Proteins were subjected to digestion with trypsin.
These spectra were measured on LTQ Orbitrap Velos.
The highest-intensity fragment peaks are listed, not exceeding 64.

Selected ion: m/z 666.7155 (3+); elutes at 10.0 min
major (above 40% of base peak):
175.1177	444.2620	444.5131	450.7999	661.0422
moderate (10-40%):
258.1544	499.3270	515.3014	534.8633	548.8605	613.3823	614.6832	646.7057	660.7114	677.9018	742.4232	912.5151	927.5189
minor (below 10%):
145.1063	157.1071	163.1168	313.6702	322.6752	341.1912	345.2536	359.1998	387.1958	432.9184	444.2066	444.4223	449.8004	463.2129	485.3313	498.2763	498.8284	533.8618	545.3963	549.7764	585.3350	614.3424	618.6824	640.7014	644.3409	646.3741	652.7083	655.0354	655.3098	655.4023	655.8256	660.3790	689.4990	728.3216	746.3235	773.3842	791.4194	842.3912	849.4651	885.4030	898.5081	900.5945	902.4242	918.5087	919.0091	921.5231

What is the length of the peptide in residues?
Its length is 13 residues.

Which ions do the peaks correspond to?
175.1177	y1 +R
515.3014	y4 +PSR
258.1544	y4(2+)
644.3409	y5 +E
322.6752	y5(2+)
773.3842	y6 +E
387.1958	y6(2+)
902.4242	y7 +E
549.7764	y9(2+) +PV
791.4194	y12(2+) +K[iTRAQ4plex]PN
689.4990	b2 +[iTRAQ4plex]-K[iTRAQ4plex]K[iTRAQ4plex]
345.2536	b2(2+)
900.5945	b4 +PN
450.7999	b4(2+)
499.3270	b5(2+) +P
548.8605	b6(2+) +V
613.3823	b7(2+) +E
677.9018	b8(2+) +E
742.4232	b9(2+) +E
912.5151	b12(2+) +PSR
157.1071	y1-H2O
498.2763	y4-NH3
313.6702	y5-H2O(2+)
885.4030	y7-NH3
660.7114	parent-H2O(3+)
661.0422	parent-NH3(3+)
341.1912	internal-PSR

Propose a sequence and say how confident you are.
[iTRAQ4plex]-K[iTRAQ4plex]K[iTRAQ4plex]PNPVEEEPSRR - 0.90

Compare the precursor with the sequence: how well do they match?
Computed m/z 666.7201, giving -6.8 ppm error.

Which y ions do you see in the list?
y1, y4, y5, y6, y7, y9 and y12.